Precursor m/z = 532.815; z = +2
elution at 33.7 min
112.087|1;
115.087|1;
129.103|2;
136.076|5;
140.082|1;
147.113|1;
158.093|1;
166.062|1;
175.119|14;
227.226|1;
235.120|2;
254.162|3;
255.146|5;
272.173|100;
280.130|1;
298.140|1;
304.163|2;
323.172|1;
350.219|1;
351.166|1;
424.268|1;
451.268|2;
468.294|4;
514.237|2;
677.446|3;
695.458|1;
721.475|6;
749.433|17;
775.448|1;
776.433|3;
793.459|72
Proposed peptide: TPLRPLDPR (90%)
Protein: Eukaryotic translation initiation factor 4 gamma 1a isoform X1 (eif4g1a, A0A8M3B020)
Protein positions: 681-689
Organism: Danio rerio
Stretches of unproven order: T1-R4, P5-D7
Peak assignments: y2 at 272.173, b7 at 793.459, y1 at 175.119, y2-17 at 255.146, b4 at 468.294, b7-17 at 776.433, y2-18 at 254.162, b4-17 at 451.268, immonium R-17 at 112.087, b7-18 at 775.448, y1-17 at 158.093

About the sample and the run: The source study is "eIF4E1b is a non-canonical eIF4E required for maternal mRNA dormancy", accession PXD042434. The biological source of the sample is Danio rerio. Protease for the digest: trypsin. Which fragmentation method? HCD.